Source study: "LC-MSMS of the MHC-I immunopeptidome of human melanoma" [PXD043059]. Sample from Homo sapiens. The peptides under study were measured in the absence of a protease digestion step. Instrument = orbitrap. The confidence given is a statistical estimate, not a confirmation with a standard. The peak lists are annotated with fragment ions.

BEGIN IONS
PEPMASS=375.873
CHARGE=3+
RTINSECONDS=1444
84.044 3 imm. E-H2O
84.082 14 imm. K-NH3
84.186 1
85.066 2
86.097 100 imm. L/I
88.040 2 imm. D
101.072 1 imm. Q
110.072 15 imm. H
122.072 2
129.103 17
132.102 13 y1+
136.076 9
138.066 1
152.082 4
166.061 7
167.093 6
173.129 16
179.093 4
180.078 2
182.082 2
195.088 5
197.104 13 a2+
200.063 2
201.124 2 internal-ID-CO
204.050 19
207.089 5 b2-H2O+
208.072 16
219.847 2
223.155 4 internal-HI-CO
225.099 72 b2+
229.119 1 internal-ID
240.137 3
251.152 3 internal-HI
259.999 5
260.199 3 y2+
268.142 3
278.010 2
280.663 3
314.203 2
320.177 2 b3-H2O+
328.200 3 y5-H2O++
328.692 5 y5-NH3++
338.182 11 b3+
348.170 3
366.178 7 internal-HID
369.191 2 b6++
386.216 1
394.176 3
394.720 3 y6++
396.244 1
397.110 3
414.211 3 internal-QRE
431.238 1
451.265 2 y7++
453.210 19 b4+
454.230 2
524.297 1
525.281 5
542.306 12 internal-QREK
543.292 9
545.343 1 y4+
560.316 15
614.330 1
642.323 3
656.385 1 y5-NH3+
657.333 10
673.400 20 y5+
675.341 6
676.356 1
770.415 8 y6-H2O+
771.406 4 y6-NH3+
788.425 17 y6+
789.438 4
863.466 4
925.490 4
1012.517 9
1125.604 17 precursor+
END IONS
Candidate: SHIDQREKI
Confidence in the match: leaning, 75%
Also possible: SHILDQREK, doubtful, 20%
Observed mass: 1124.597 Da